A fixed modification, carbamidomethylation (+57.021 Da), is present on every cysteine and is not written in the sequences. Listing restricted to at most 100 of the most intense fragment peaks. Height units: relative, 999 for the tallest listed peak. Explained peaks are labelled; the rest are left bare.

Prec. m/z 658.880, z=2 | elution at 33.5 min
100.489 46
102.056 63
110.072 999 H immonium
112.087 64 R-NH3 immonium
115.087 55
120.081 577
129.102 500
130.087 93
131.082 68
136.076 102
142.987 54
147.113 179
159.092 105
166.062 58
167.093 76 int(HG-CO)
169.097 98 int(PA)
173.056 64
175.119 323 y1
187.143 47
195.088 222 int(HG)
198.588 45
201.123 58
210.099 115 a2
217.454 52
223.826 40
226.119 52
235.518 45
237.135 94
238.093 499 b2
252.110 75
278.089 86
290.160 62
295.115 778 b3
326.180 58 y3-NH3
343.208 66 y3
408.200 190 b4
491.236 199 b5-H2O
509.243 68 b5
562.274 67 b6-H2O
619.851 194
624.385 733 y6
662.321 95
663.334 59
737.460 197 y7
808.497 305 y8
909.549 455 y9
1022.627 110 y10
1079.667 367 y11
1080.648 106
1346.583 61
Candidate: (carb)-GHGLTALPALPAR
Posterior probability: 90%
Modified residues: carbamylation on the N-terminus
Molecular formula: C58H97N19O16
Calculated mass: 1315.7361 Da
Share of listed intensity explained: 66%
Backbone bonds with an ion: 8 of 12
Species: Homo sapiens
Neutral mass: 1315.745 Da

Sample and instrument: Species of origin: Homo sapiens. Sample conditions: material: lung tissue; clinical group: adjacent non-tumor lung; method: label-free LC-MS/MS, Q Exactive, basic reversed-phase fractionation; fraction: bRPLC fraction 02. Protein digestion was performed with trypsin. The technique used to fragment the peptides was HCD.